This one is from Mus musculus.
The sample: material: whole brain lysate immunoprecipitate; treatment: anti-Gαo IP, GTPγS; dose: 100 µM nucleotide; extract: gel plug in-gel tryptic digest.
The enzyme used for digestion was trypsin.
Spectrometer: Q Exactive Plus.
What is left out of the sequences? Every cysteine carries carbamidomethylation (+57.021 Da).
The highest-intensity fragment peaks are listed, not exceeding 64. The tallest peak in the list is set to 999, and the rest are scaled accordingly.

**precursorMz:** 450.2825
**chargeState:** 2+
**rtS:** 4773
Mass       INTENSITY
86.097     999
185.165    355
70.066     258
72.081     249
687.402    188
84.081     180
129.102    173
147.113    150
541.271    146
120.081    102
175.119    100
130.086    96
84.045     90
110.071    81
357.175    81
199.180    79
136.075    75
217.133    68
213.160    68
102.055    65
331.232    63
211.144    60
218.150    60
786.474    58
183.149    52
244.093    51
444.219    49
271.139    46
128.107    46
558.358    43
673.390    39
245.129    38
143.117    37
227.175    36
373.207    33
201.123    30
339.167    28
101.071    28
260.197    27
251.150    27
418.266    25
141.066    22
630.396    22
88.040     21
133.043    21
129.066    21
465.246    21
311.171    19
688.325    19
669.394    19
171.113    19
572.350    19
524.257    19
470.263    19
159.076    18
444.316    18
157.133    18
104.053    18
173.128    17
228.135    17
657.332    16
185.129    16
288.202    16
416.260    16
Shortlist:
1. LVENILAK (99%)
Modified residues: none | Chemical formula: C41H74N10O12 | Calculated mass: 898.5488 Da | Precursor error: +1.9 ppm | Share of listed intensity explained: 66% | Bonds covered: 7 of 7 | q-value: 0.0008 | Source protein: Phosphatidylinositol 3,4,5-trisphosphate-dependent Rac exchanger 1 protein (Prex1, Q69ZK0) | Organism: Mus musculus | Neutral mass: 898.550 Da
Peak assignments: y1 +K at 147.113; y2 +A at 218.150; y3 +L at 331.232; y4 +I at 444.316; y5 +N at 558.358; y6 +E at 687.402; y7 +V at 786.474; b2 +LV at 213.160; y1-H2O at 129.102; y1-NH3 at 130.086; y2-NH3 at 201.123; y6-H2O at 669.394; a2 at 185.165; internal LA-CO at 157.133; internal LA at 185.129; internal IL-CO at 199.180; internal IL at 227.175; internal NI at 228.135; internal EN at 244.093; internal ENI-H2O at 339.167; internal ENI at 357.175; internal ENIL at 470.263; Imm-V at 72.081; Imm-E-H2O at 84.045; Imm-K-NH3 at 84.081; Imm-L/I at 86.097; Imm-E at 102.055